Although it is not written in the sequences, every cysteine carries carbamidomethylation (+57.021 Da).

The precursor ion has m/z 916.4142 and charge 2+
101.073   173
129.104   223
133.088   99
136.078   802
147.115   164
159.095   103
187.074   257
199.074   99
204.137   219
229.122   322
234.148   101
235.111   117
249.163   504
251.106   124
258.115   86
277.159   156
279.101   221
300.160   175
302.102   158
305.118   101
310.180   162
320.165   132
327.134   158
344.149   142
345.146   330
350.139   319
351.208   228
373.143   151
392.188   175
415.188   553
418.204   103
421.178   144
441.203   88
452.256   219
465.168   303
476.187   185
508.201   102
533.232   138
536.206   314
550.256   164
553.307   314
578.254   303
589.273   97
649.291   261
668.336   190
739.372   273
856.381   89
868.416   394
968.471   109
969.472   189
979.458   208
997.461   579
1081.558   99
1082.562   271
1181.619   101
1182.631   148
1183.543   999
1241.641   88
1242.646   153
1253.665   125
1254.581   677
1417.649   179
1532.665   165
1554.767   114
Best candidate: ADIDYAWEEADTTFGK (confidence 0.99)
Elemental formula: C82H114N18O30 | Explained intensity: 63% | Backbone bonds with an ion: 14 of 15 | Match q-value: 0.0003 | From protein: Small ribosomal subunit protein uS3 (rpsC, A0A1D2KUI7) | Organism: Brochothrix thermosphacta | Measured neutral mass: 1830.814 Da
Peaks accounted for:
ion	m/z
y1-18	129.10
imm(Y)	136.08
y1	147.12
imm(W)	159.10
b2	187.07
y2	204.14
int(DI)	229.12
int(YA)	235.11
int(DY-28)	251.11
int(DY)	279.10
b3	300.16
int(DID)	344.15
int(DYA)	350.14
y3	351.21
int(IDY)	392.19
b4	415.19
y4	452.26
a5	550.26
y5	553.31
b5	578.25
b6	649.29
y6	668.34
y7	739.37
y8	868.42
y9-18	979.46
y9	997.46
y10	1183.54
y11	1254.58
y12	1417.65
y13	1532.67

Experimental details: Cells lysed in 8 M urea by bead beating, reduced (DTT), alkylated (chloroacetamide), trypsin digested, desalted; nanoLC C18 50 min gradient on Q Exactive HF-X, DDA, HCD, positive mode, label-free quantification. The sample: material: bacterial cells; medium: meat simulation medium; time: exponential growth phase. Digest: trypsin. Which instrument and fragmentation? Q Exactive HF-X and HCD.